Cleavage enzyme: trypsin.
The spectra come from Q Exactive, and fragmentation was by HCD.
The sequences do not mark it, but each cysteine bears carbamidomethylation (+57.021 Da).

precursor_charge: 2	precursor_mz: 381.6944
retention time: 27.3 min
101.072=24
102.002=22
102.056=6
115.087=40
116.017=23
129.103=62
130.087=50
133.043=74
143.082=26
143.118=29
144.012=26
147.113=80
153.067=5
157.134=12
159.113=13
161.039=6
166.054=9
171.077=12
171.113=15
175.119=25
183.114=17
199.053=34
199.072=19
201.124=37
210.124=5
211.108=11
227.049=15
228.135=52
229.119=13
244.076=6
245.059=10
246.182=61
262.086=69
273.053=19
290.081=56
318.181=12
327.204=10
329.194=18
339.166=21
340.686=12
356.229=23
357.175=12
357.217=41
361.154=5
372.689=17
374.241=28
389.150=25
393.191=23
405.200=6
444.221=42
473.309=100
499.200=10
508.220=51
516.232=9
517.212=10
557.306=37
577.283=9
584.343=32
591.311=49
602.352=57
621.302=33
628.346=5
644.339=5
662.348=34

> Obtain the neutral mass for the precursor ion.
761.374 Da, obtained as 2 × (m/z − 1.00728).

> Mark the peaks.
102.056: imm. E, 129.103: y1-18, 130.087: y1-17, 133.043: a1, 143.118: VA-28 internal, 147.113: y1, 171.113: VA internal, 201.124: EV-28 internal, 211.108: EV-18 internal, 228.135: VAG internal, 229.119: EV internal, 246.182: y2, 262.086: a2, 290.081: b2, 327.204: VAGV internal, 356.229: y4-18, 357.175: EVAG internal, 357.217: y4-17, 361.154: a3, 372.689: precursor-18^2, 374.241: y4, 389.150: b3, 473.309: y5, 499.200: b5-18, 517.212: b5, 584.343: y6-18, 602.352: y6

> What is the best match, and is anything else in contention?
* CEVAGVK (prob. 98%)

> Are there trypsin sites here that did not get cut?
No missed sites.

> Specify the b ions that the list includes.
b2, b3 and b5.